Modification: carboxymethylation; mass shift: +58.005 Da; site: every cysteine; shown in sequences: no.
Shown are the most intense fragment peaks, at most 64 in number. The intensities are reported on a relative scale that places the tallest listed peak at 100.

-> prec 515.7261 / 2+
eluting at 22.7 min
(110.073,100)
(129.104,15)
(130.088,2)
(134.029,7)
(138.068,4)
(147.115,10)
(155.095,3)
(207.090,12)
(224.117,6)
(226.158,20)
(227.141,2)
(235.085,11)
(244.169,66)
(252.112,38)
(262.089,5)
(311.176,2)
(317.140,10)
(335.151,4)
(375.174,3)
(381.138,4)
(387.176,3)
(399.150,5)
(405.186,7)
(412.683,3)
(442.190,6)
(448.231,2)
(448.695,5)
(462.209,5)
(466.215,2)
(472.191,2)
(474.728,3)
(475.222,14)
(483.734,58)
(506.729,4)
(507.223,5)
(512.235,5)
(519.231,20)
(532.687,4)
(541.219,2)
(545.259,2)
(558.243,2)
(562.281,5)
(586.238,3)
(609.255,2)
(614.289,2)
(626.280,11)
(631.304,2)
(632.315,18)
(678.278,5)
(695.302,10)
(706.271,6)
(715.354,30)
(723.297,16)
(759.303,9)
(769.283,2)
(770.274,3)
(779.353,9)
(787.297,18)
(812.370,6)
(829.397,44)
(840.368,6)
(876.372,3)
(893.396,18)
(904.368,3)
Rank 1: HNM(+15.99)LGGCPK - high
Modified residues: oxidation on M3
Formula: C41H67N13O14S2
Explained intensity: 82%
Protein: Glutathione S-transferase class-mu 26 kDa isozyme (P08515)
Residues: 79-87
Organism: Schistosoma japonicum
Stretches of unproven order: none
Matched peaks: 110.07: imm(H), 129.10: y1-H2O, 130.09: y1-NH3, 147.12: y1, 224.12: a2, 226.16: y2-H2O, 227.14: y2-NH3, 235.09: b2-NH3, 244.17: y2, 252.11: b2, 262.09: internal-NM(+15.99), 335.15: b3-CH4SO, 375.17: internal-NM(+15.99)L, 381.14: b3-H2O, 387.18: y3-H2O, 399.15: b3, 405.19: y3, 462.21: y4, 483.73: p-CH4SO++, 506.73: p-H2O++, 507.22: p-NH3++, 512.24: b4, 519.23: y5, 562.28: b6-CH4SO, 609.26: b6-NH3, 626.28: b6, 632.32: y6, 715.35: y7-CH4SO, 723.30: b7-CH4SO, 759.30: a7, 769.28: b7-H2O, 770.27: b7-NH3, 779.35: y7, 787.30: b7, 829.40: y8-CH4SO, 876.37: y8-NH3, 893.40: y8

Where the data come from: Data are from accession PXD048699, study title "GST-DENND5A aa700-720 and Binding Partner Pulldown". The sample analysed here came from Rattus norvegicus. The digestion used trypsin. Data were collected on Orbitrap Fusion.